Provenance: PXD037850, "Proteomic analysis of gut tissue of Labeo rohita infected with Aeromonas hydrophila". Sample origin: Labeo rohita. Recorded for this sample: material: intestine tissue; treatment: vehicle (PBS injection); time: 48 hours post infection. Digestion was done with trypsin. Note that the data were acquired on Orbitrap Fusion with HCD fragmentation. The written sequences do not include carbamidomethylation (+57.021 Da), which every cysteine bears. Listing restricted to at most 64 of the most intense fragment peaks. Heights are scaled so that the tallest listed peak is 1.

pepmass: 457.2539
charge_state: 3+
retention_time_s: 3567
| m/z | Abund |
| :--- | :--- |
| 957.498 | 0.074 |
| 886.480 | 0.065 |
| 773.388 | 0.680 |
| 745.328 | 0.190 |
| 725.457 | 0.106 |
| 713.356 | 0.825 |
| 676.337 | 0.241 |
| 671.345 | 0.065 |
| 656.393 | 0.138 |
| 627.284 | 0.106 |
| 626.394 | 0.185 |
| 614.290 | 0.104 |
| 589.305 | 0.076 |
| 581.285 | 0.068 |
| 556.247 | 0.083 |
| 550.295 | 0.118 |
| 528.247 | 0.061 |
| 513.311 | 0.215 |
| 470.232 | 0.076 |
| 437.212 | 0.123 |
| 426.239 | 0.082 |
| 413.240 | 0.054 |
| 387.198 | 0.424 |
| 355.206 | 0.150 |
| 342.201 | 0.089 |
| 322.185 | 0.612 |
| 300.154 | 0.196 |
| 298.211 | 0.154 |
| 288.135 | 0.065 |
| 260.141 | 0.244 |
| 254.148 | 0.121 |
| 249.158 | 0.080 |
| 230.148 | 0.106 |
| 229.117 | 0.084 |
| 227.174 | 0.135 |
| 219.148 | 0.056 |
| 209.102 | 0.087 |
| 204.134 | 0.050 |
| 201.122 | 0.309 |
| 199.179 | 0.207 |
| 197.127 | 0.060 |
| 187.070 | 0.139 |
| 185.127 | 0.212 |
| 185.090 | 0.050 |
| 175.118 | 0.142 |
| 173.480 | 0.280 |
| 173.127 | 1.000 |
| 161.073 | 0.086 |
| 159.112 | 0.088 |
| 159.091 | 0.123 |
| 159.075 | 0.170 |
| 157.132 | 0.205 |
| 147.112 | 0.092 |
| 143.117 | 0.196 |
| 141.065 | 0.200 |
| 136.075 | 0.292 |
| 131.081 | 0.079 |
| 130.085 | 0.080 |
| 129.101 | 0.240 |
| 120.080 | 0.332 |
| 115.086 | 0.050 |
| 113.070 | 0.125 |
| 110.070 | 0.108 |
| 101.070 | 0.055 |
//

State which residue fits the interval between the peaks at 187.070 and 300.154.
The distance between the peaks is 113.084, which fits the residue mass of leucine or isoleucine (L/I), 113.084.

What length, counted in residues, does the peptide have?
13 residues.

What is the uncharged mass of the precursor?
It is 1368.740 Da, since (m/z − 1.00728) × 3 gives that value.

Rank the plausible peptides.
- ADLLALPSYAHAK: 99%

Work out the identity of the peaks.
110.070 → H immonium
129.101 → y1-H2O
130.085 → y1-NH3
136.075 → Y immonium
147.112 → y1
159.075 → a2
187.070 → b2
201.122 → y2-NH3
298.211 → internal LLA
300.154 → b3
342.201 → internal DLL
355.206 → y3
387.198 → y7++
413.240 → b4
426.239 → y4
556.247 → internal PSYAH
589.305 → y5
627.284 → internal PSYAHA
676.337 → y6
773.388 → y7
886.480 → y8